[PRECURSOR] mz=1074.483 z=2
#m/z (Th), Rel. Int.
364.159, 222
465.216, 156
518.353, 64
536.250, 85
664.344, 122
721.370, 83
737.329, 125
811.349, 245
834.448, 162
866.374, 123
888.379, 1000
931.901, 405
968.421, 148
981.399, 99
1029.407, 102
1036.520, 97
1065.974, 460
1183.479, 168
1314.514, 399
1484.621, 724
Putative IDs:
#1 TIASPGHGIMAMDESNATC(cam)GK [almost certain]
Chemical formula: C86H142N26O32S3
Intensity explained: 94%
Cleavages seen: 14 of 20
Order not shown by the fragments: T1-A3, P5-G6, S15-N16, C19-K21
Explained peaks: [(364.159, "y3"), (465.216, "y4"), (536.250, "y5"), (664.344, "b7"), (721.370, "b8"), (737.329, "y7"), (811.349, "y15²⁺"), (834.448, "b9"), (866.374, "y8"), (888.379, "y17²⁺"), (931.901, "y18²⁺"), (981.399, "y9"), (1036.520, "b11"), (1065.974, "parent-NH3²⁺"), (1183.479, "y11"), (1314.514, "y12"), (1484.621, "y14")]

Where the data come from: Sample source (organism): Arabidopsis thaliana. Conditions of this sample: strain: Col-0; time: 2.5 weeks growth; medium: soil, 16 hour photoperiod. Protease for the digest: trypsin. The measurements were made on Q Exactive.